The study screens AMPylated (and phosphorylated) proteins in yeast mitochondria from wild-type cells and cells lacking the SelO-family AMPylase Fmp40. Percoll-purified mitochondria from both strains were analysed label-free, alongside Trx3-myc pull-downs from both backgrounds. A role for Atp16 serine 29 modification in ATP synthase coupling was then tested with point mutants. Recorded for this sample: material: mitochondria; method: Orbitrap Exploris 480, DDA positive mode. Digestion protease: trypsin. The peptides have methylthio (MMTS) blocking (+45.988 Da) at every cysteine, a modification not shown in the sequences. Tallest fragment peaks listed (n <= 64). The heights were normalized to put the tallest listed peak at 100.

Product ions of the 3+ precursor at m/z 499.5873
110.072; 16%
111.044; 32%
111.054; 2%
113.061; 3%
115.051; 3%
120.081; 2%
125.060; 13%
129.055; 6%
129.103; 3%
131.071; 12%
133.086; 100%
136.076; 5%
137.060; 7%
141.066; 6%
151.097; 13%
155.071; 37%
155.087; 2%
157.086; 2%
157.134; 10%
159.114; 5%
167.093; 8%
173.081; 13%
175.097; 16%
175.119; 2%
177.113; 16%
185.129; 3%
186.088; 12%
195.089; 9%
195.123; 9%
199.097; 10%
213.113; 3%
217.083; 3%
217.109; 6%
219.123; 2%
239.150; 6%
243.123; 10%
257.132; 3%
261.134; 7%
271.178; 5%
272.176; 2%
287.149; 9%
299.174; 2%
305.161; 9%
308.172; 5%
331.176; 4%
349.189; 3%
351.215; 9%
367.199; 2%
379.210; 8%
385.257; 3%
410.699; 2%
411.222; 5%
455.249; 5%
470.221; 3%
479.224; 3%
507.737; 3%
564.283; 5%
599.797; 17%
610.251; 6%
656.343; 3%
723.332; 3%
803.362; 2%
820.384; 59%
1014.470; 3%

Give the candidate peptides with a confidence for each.
#1 GGAIALGHPLGCTGAR (99%)

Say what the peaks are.
110.072 Imm-H; 115.051 b2; 175.119 y1; 186.088 b3; 271.178 a4; 299.174 b4; 308.172 internal LGH; 379.210 internal ALGH; 410.699 y8^2+; 470.221 y9-H2O^2+; 479.224 y9^2+; 507.737 y10^2+; 564.283 y11^2+; 599.797 y12^2+; 610.251 y6; 656.343 y13^2+; 723.332 y7; 803.362 y8-NH3; 820.384 y8; 1014.470 y10

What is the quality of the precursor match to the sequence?
From the calculated m/z, 499.5869, an error of +0.9 ppm follows.